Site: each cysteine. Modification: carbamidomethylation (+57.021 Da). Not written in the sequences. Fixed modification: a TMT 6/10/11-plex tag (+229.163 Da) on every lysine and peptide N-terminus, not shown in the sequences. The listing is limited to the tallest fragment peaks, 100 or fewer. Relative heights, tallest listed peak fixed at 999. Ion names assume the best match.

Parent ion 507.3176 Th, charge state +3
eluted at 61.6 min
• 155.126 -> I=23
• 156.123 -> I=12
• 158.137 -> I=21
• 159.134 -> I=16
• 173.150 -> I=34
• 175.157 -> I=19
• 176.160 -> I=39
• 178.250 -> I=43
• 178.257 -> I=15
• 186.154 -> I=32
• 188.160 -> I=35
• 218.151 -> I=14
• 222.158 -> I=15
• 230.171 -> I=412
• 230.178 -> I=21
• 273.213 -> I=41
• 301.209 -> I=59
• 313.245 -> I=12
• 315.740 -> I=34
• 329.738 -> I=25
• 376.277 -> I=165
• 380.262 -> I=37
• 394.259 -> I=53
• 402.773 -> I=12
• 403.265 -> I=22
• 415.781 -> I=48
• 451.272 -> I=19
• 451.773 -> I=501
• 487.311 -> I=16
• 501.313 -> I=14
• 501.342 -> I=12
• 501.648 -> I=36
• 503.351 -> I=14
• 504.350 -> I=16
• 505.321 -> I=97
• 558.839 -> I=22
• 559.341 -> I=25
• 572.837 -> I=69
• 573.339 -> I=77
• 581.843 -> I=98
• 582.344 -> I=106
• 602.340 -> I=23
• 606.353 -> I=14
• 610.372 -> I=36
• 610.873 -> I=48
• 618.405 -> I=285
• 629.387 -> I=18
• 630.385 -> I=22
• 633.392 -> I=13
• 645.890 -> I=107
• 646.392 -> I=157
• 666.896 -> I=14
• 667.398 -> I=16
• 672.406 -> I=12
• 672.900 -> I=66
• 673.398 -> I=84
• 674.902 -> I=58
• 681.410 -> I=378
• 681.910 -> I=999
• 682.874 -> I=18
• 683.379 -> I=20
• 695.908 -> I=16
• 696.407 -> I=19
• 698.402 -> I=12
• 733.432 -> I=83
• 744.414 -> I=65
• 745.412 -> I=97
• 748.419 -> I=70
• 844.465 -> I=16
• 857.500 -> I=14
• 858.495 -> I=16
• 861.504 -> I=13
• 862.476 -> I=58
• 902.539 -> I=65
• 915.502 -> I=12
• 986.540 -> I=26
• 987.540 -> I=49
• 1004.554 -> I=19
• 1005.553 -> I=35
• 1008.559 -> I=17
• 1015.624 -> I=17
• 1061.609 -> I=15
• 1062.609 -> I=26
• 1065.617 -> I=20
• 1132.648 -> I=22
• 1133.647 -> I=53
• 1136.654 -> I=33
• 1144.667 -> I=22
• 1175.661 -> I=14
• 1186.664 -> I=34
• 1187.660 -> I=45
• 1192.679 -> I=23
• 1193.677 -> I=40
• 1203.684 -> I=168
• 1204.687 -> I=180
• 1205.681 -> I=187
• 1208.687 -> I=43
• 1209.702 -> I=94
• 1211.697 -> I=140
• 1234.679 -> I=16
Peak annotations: 451.773 b4^2, 230.171 cleaved tag, 618.405 y3, 376.277 y1, 505.321 y2, 733.432 y4, 573.339 b6^2 isotope, 572.837 b6^2, 902.539 b4, 301.209 b1, 862.476 y5, 394.259 b3^2, 610.873 y6^2 isotope, 273.213 a1, 610.372 y6^2, 329.738 b2^2, 602.340 internal KED, 1144.667 b6, 1015.624 b5, 487.311 y2-H2O, 844.465 y5-H2O, 501.313 precursor-H2O^3
Possible identities:
1. AKEDLEK (0.99)
Modifications: only the fixed ones; Molecular formula: C59[13C]12H121N12[15N]3O20; Monoisotopic mass: 1518.9226 Da; Mass error: +5.5 ppm; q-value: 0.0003; Species: Desulfitobacterium hafniense; Precursor neutral mass: 1518.931 Da

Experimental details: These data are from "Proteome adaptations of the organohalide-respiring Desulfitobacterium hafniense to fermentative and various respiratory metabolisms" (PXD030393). Sample from Desulfitobacterium hafniense DCB-2. Sample conditions: strain: DCB-2; material: cells; extract: OFF-Gel peptide fraction; fraction: 03. The protease here was trypsin. These are HCD spectra acquired on Orbitrap Fusion Lumos.